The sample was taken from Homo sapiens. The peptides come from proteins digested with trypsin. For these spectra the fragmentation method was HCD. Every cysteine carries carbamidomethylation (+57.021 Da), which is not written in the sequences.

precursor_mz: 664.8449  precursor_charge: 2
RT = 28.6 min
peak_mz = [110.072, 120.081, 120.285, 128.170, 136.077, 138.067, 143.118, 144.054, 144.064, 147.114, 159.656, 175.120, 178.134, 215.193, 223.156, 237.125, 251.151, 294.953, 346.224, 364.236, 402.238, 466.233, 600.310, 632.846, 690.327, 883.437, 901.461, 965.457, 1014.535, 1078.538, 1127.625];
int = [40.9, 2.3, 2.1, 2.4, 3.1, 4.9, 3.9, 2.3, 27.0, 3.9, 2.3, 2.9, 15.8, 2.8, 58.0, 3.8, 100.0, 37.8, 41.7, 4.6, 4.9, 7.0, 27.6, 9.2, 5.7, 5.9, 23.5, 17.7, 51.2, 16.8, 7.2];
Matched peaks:
110.072,imm(H)
120.081,imm(F)
147.114,y1
223.156,a2
251.151,b2
346.224,b3-H2O
364.236,b3
402.238,y4-CH4SO
466.233,y4
632.846,parent-CH4SO++
690.327,y6
901.461,y8-CH4SO
965.457,y8
1014.535,y9-CH4SO
1078.538,y9
1127.625,y10-CH4SO
Top candidate: HLLFQSHM(ox)ATK
Assignment confidence: confident
Competing matches: -
Monoisotopic mass: 1327.6707 Da | Cleavages seen: 5 of 10 | From protein: Septin-10 (SEPTIN10, Q9P0V9) | Protein positions: 9-19 | Neutral mass: 1327.675 Da